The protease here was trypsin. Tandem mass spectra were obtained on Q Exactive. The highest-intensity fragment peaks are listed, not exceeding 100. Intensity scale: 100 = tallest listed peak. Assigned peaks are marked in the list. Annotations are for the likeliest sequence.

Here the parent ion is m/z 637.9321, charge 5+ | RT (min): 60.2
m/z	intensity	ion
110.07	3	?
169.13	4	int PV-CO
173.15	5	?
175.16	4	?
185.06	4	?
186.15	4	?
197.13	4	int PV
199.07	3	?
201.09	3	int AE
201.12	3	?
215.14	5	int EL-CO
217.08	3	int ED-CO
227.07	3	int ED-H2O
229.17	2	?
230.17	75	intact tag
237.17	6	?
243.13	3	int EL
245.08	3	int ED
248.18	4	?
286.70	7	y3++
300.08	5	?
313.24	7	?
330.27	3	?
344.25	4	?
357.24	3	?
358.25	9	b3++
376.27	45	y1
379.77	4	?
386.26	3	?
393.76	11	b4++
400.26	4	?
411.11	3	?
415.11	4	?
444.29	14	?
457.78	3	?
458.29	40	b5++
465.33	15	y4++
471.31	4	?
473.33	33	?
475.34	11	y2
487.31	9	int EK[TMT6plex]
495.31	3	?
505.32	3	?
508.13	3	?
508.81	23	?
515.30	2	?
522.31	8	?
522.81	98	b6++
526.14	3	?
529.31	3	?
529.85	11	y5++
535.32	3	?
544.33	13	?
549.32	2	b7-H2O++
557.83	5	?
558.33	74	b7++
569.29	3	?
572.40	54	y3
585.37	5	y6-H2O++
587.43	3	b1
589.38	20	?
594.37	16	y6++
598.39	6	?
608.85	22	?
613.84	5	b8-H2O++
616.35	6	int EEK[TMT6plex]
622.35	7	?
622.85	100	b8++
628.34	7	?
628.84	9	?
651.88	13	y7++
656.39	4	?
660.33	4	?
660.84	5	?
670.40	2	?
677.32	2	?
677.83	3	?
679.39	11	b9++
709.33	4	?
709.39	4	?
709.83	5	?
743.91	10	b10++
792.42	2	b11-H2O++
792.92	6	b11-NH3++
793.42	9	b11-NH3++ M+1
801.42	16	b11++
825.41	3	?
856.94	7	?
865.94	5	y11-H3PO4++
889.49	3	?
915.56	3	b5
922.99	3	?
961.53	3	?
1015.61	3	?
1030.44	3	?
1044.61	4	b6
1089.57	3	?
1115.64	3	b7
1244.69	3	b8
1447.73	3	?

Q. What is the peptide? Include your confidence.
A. [TMT6plex]-K[TMT6plex]GAAEEAELEDS[Phospho]DDEEK[TMT6plex]PVK[TMT6plex] (almost certain)

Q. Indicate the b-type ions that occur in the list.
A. b1, b3, b4, b5, b6, b7, b8, b9, b10 and b11.

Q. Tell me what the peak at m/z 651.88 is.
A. m/z 651.88 is due to y7++, that is, the last 7 residues (DEEKPVK), charge 2+.

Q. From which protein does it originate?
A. Tuftelin-interacting protein 11 (TFIP11, Q9UBB9), residues 87 to 106.

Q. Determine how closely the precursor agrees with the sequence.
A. +1.3 ppm, based on a calculated m/z of 637.9313.